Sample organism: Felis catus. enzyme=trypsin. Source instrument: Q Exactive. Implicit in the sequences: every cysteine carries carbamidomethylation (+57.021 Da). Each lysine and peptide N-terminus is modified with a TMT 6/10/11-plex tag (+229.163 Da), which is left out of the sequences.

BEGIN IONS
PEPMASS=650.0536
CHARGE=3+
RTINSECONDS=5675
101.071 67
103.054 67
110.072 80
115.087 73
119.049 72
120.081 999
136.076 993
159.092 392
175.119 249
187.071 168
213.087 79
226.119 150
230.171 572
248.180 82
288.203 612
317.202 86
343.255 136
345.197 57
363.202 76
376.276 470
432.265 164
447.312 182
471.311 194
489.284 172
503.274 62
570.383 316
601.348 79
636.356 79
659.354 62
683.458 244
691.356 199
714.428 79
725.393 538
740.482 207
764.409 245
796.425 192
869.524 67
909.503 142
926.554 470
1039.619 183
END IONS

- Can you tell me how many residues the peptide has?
  16 residues long.

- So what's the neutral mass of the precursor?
  Evaluating 3 × (m/z − 1.00728) gives 1947.139 Da.

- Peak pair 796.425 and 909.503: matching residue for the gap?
  Peak-to-peak difference 113.078; matches leucine or isoleucine (L/I), residue mass 113.084.

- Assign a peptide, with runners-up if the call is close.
    LQVLGEGLLAPQPDLR [99%]

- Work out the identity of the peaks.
  175.119 [y1]; 288.203 [y2]; 725.393 [y6]; 363.202 [y6++]; 796.425 [y7]; 909.503 [y8]; 343.255 [b1]; 471.311 [b2]; 570.383 [b3]; 683.458 [b4]; 740.482 [b5]; 869.524 [b6]; 926.554 [b7]; 1039.619 [b8]; 101.071 [imm(Q)]; 230.171 [tag ion]

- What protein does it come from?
  LRRCT domain-containing protein (LRG1, A0ABI8ARC5), residues 298 to 313.

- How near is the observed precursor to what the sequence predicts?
  The m/z should be 650.0525 in theory, so the error is +1.7 ppm.

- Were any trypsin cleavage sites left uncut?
  No.